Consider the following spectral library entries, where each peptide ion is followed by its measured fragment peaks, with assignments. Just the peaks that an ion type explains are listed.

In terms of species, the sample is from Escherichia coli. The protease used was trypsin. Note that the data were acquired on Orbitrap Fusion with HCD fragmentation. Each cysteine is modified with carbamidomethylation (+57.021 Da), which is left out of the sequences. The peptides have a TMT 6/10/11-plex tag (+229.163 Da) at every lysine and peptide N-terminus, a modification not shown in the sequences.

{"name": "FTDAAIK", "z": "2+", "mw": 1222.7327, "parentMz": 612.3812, "msms": [[349.250, 279, "a(1)"], [376.282, 1000, "y(1)"], [377.245, 398, "b(1)"], [450.297, 61, "a(2)"], [478.292, 149, "b(2)"], [489.366, 351, "y(2)"], [560.403, 238, "y(3)"], [593.319, 833, "b(3)"], [631.440, 605, "y(4)"], [664.357, 246, "b(4)"], [707.398, 62, "a(5)"], [735.393, 400, "b(5)"], [746.467, 98, "y(5)"], [847.514, 206, "y(6)"], [848.470, 98, "b(6)"]]}
Confidence: 0.99

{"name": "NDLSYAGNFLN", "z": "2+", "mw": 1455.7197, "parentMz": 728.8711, "msms": [[120.080, 626, "Imm-F"], [133.060, 155, "y(1)"], [136.075, 367, "Imm-Y"], [172.071, 89, "internal GN"], [229.118, 77, "y(2)-NH3"], [233.164, 128, "internal FL-CO"], [234.123, 66, "internal NF-CO"], [243.108, 112, "internal AGN"], [246.144, 130, "y(2)"], [261.159, 54, "internal FL"], [262.118, 53, "internal NF"], [319.139, 110, "internal GNF"], [344.219, 75, "b(1)"], [390.177, 47, "internal AGNF"], [459.246, 401, "b(2)"], [572.330, 297, "b(3)"], [631.366, 56, "a(4)"], [641.351, 379, "b(4)-H2O"], [659.361, 749, "b(4)"], [794.430, 193, "a(5)"], [804.414, 177, "b(5)-H2O"], [822.425, 720, "b(5)"], [865.467, 57, "a(6)"], [893.461, 398, "b(6)"], [950.482, 570, "b(7)"], [1036.530, 184, "a(8)"], [1064.525, 1000, "b(8)"], [1183.597, 116, "a(9)"], [1211.593, 116, "b(9)"]]}
Confidence: 0.99

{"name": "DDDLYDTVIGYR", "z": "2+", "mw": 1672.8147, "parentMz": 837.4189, "msms": [[136.075, 496, "Imm-Y"], [175.119, 932, "y(1)"], [378.177, 358, "y(3)-NH3"], [460.230, 323, "b(2)"], [575.257, 980, "b(3)"], [688.339, 579, "b(4)"], [708.403, 1000, "y(6)"], [966.430, 845, "b(6)"], [1067.481, 385, "b(7)"], [1099.577, 606, "y(9)"], [1166.542, 293, "b(8)"], [1329.627, 442, "y(11)"]]}
Confidence: 0.99

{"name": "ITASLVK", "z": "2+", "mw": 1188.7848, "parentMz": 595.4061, "msms": [[315.265, 661, "a(1)"], [343.260, 773, "b(1)"], [376.282, 1000, "y(1)"], [444.308, 212, "b(2)"], [475.350, 426, "y(2)"], [515.345, 232, "b(3)"], [586.901, 350, "parent-NH3++"], [588.432, 167, "y(3)"], [602.377, 340, "b(4)"], [675.466, 236, "y(4)"], [715.459, 182, "b(5)"], [746.502, 164, "y(5)"], [814.529, 138, "b(6)"], [847.550, 456, "y(6)"]]}
Confidence: 0.99